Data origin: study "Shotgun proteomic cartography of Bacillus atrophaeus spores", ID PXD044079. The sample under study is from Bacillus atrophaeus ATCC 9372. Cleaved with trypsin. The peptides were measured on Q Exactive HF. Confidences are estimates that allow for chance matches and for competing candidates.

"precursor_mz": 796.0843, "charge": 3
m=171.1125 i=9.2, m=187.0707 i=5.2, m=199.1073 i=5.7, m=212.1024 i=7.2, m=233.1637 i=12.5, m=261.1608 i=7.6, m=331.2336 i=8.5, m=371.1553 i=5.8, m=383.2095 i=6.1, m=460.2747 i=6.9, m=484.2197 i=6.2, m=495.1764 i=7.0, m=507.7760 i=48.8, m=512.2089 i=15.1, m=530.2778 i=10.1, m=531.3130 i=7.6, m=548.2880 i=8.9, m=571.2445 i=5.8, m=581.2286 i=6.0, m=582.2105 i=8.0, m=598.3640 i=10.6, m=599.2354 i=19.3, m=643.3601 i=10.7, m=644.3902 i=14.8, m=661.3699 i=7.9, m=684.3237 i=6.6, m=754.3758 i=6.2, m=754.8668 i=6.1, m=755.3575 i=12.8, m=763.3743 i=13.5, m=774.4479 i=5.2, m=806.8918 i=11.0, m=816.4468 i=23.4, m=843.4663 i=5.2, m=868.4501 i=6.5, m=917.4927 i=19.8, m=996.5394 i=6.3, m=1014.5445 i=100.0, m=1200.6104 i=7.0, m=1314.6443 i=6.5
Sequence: LFWTLLSPNGGGEPTGDLAEAIK 99%
Modified residues: none
Elemental formula: C109H168N26O34
Calculated monoisotopic mass: 2385.2216 Da
Precursor error: +4.0 ppm
Bond coverage: 14 of 22
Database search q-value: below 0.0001
Neutral mass: 2385.231 Da
Residues the ladder does not order: L1-F2, W3-T4, P8-N9, G12-E13, G16-D17, A21-K23
Annotated peaks:
331.2336	y3
460.2747	y4
531.3130	y5
644.3902	y6
816.4468	y8
917.4927	y9
1014.5445	y10
507.7760	y10(2+)
1200.6104	y12
1314.6443	y14
763.3743	y16(2+)
806.8918	y17(2+)
261.1608	b2
548.2880	b4
661.3699	b5
774.4479	b6
996.5394	y10-18
754.3758	y16-18(2+)
754.8668	y16-17(2+)
530.2778	b4-18
643.3601	b5-18
843.4663	b7-18
233.1637	a2
171.1125	internal PT-28
187.0707	internal GE
199.1073	internal PT
212.1024	internal PN
371.1553	internal PTGD
512.2089	internal PNGGGE